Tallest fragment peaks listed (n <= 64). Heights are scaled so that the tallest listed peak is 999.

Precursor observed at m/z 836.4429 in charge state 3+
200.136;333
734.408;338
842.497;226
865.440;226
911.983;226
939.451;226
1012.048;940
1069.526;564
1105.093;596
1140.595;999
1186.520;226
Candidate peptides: {"NLAADSLLPTLLEQAAPEDVDRR": "weak"}
Neutral mass: 2506.307 Da
Assignments: 911.983 (y16++), 1012.048 (y18++), 1105.093 (y20++), 1140.595 (y21++), 939.451 (y8-H2O), 200.136 (a2)

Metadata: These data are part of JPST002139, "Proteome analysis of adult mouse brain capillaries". The origin of the sample is Mus musculus. Digestion: trypsin. The instrument used was TripleTOF 5600.